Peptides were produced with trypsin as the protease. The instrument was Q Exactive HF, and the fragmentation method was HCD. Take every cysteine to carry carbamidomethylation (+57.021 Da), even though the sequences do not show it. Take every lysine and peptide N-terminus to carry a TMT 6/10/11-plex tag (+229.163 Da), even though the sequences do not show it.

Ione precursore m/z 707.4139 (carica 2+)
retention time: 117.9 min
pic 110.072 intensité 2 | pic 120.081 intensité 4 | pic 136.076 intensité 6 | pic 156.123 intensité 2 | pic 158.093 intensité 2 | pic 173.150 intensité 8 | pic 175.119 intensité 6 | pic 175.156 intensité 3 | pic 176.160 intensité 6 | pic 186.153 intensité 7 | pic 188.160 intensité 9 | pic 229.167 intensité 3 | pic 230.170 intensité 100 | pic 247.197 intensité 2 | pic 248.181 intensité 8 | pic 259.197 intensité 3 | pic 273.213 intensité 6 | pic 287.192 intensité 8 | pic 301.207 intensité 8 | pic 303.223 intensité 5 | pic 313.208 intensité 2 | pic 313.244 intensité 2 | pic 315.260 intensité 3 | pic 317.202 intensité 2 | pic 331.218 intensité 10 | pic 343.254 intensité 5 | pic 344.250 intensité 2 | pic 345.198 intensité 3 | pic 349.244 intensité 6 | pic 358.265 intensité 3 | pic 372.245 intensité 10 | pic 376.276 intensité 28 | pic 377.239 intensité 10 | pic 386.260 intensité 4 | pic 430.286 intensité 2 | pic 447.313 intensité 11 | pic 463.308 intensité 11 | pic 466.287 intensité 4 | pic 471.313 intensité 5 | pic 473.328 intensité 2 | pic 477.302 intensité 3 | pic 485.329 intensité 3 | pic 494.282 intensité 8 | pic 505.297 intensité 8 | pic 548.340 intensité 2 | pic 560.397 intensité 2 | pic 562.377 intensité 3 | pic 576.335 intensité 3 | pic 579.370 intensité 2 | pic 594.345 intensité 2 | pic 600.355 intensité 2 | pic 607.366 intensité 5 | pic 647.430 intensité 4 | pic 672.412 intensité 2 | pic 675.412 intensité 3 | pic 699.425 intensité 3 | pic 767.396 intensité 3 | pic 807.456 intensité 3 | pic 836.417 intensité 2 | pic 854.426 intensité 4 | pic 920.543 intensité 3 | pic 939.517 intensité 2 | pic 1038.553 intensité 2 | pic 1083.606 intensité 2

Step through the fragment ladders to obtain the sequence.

Precursor record: m/z 707.4139 | charge 2+ | neutral mass 1412.813 Da.

y ions in order from the C-terminus, measured from water plus a proton (19.018):
y1 376.276: +357.258 = K(+229.16)
y2 447.313: +71.037 = A
y3 560.397: +113.084 = L/I
y4 647.430: +87.033 = S
y5 807.456: +160.026 = C(+57.02)
y6 920.543: +113.087 = L/I
y7 1083.606: +163.063 = Y
What remains between the final y ion and the whole peptide (MH+)? 330.21 = T with the terminal +229.16

For the b series, read from the N-terminus and start from a proton (1.007):
b1 331.218: +330.211 = T with the terminal +229.16
b2 494.282: +163.064 = Y
b3 607.366: +113.084 = L/I
b4 767.396: +160.030 = C(+57.02)
b5 854.426: +87.030 = S
b7 1038.553: +184.127 = a gap (could be A + L/I, in either order)
Step from the last b ion to MH+ less water: 357.26 = K(+229.16)

TYLCSIAK, calculated mass 1412.810 Da, is the peptide that was matched. The steps do not tell L from I, so the letters chosen there are not shown by the ladders.

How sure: 0.99
Assignments:
mz,ion
136.076,Y immonium
230.170,tag ion
303.223,a1
331.218,b1
358.265,y1-H2O
376.276,y1
430.286,y2-NH3
447.313,y2
466.287,a2
494.282,b2
560.397,y3
579.370,a3
607.366,b3
647.430,y4
767.396,b4
807.456,y5
836.417,b5-H2O
854.426,b5
920.543,y6
1038.553,b7
1083.606,y7